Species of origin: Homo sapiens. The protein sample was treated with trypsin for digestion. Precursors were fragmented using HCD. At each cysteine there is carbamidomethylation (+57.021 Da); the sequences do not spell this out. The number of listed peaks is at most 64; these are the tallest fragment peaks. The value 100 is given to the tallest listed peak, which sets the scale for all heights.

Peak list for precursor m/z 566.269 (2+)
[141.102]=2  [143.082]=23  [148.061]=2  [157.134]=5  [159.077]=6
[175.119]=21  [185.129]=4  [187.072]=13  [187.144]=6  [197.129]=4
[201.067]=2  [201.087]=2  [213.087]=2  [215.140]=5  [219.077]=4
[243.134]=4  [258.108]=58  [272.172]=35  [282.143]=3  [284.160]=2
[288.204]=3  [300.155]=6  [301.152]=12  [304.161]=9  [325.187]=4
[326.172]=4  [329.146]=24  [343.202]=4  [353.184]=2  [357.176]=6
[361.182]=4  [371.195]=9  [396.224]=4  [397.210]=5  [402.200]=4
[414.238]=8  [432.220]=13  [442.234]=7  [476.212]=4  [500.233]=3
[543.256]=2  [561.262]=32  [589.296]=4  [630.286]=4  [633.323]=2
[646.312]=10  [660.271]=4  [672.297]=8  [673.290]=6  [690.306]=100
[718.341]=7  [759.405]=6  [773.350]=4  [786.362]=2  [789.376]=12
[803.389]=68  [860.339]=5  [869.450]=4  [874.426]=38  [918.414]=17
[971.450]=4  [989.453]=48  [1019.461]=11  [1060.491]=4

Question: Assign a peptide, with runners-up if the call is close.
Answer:
  AADALEEQQ[Deamidated]R, probability 95%

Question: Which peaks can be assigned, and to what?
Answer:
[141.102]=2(unassigned)  [143.082]=23(b2)  [148.061]=2(unassigned)  [157.134]=5(internal AL-CO)  [159.077]=6(internal AD-CO)
[175.119]=21(y1)  [185.129]=4(internal AL)  [187.072]=13(internal AD)  [187.144]=6(unassigned)  [197.129]=4(unassigned)
[201.067]=2(unassigned)  [201.087]=2(unassigned)  [213.087]=2(unassigned)  [215.140]=5(internal LE-CO)  [219.077]=4(unassigned)
[243.134]=4(internal LE)  [258.108]=58(b3)  [272.172]=35(unassigned)  [282.143]=3(unassigned)  [284.160]=2(unassigned)
[288.204]=3(unassigned)  [300.155]=6(internal DAL)  [301.152]=12(a4)  [304.161]=9(y2)  [325.187]=4(unassigned)
[326.172]=4(unassigned)  [329.146]=24(b4)  [343.202]=4(unassigned)  [353.184]=2(unassigned)  [357.176]=6(unassigned)
[361.182]=4(unassigned)  [371.195]=9(internal ADAL)  [396.224]=4(unassigned)  [397.210]=5(unassigned)  [402.200]=4(y6++)
[414.238]=8(a5)  [432.220]=13(y3)  [442.234]=7(b5)  [476.212]=4(unassigned)  [500.233]=3(internal LEEQ)
[543.256]=2(y4-H2O)  [561.262]=32(y4)  [589.296]=4(unassigned)  [630.286]=4(unassigned)  [633.323]=2(unassigned)
[646.312]=10(unassigned)  [660.271]=4(unassigned)  [672.297]=8(y5-H2O)  [673.290]=6(unassigned)  [690.306]=100(y5)
[718.341]=7(unassigned)  [759.405]=6(unassigned)  [773.350]=4(unassigned)  [786.362]=2(y6-NH3)  [789.376]=12(unassigned)
[803.389]=68(y6)  [860.339]=5(unassigned)  [869.450]=4(unassigned)  [874.426]=38(y7)  [918.414]=17(unassigned)
[971.450]=4(y8-H2O)  [989.453]=48(y8)  [1019.461]=11(unassigned)  [1060.491]=4(y9)